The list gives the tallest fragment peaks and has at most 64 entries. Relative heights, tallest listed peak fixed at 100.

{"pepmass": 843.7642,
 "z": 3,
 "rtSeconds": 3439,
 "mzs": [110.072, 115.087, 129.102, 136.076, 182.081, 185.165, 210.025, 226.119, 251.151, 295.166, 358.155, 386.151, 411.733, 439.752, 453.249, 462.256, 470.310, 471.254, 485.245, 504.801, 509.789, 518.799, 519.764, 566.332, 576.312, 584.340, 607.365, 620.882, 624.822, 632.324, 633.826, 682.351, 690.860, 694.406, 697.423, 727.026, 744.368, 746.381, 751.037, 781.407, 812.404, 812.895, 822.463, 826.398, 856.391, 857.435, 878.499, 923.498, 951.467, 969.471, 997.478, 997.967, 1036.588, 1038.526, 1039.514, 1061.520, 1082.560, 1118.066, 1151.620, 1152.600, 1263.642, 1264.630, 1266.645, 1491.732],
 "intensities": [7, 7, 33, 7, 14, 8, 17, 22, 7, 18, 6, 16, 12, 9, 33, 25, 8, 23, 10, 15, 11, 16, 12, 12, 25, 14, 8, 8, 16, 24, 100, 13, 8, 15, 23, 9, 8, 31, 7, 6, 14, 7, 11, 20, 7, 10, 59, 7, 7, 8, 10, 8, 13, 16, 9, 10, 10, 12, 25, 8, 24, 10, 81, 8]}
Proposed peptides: {"LVTRHSQTIDDPQC(+57.02)PSGTKILY": "99%"}
Formula: C109H177N31O36S | Calculated mass: 2528.2693 Da | Intensity explained: 73% | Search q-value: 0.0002 | Protein: Collagen alpha-1(IV) chain (COL4A1, P02462) | Organism: Homo sapiens | Observed mass: 2528.271 Da | Stretches of unproven order: L1-R4, P15-T18
Peak assignments:
182.081 → y1
295.166 → y2
878.499 → y8
439.752 → y8^2+
1038.526 → y9
519.764 → y9^2+
1263.642 → y11
632.324 → y11^2+
470.310 → b4
607.365 → b5
694.406 → b6
822.463 → b7
411.733 → b7^2+
923.498 → b8
462.256 → b8^2+
1036.588 → b9
518.799 → b9^2+
1151.620 → b10
576.312 → b10^2+
1266.645 → b11
633.826 → b11^2+
682.351 → b12^2+
746.381 → b13^2+
826.398 → b14^2+
997.478 → b18^2+
1061.520 → b19^2+
1118.066 → b20^2+
453.249 → b8-H2O^2+
509.789 → b9-H2O^2+
624.822 → b11-H2O^2+
185.165 → a2
226.119 → int PQ
386.151 → int PQC(+57.02)
471.254 → int PSGTK
584.340 → int PSGTKI
110.072 → Imm-H
136.076 → Imm-Y

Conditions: This sample is of Homo sapiens origin. Recorded for this sample: material: prefrontal cortex, sarkosyl-insoluble filament extract; clinical group: FTLD-TDP type C; extract: sarkosyl-insoluble, chymotrypsin digest; fraction: 4. The peptides come from proteins digested with chymotrypsin. Tandem mass spectra were obtained on Q Exactive Plus by means of HCD fragmentation.